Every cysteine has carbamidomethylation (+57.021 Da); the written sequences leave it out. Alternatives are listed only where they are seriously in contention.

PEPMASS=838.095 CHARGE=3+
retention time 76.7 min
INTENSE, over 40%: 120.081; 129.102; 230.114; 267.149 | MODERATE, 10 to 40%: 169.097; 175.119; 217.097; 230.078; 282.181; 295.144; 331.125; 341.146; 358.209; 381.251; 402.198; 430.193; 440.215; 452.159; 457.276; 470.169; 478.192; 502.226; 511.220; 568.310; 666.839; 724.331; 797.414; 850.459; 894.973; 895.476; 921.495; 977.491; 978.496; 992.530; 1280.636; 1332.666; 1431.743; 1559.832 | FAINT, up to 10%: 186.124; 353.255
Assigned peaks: 230.114 y(2) +PN, 358.209 y(3) +K, 457.276 y(4) +V, 797.414 y(7) +PQD, 1280.636 y(12), 894.973 y(17)(2+), 295.144 b(2) +FF, 511.220 b(4) +TD, 724.331 b(6) +NV, 992.530 y(19)-18(2+), 267.149 a(2), 169.097 PA internal, 230.078 DN internal, 282.181 PAL internal, 331.125 TDN internal, 341.146 PQD internal, 381.251 VPAL internal, 430.193 TDNV internal, 440.215 PQDV internal, 478.192 FTDN internal, 568.310 PQDVK internal, 120.081 immonium F, 895.476 y(17)(2+) iso1
Match: FFTDNVPALVQGFHAAPQDVKPN
ID confidence: probable, 90%
PTMs: none; Calculated monoisotopic mass: 2511.2547 Da; Backbone bonds with an ion: 8 of 22; Species: Homo sapiens; Order taken from the database: T3-D4, N5-V6, P7-Q11, G12-A16, P17-D19, P22-N23

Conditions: The sample under study is from Homo sapiens. Sample details: clinical group: histologically normal; time: adult; material: frontal cortex; extract: basic reversed-phase peptide fractionation; method: basic reversed-phase fractionation, LTQ Orbitrap Elite; fraction: 06. Peptide fragmentation: HCD.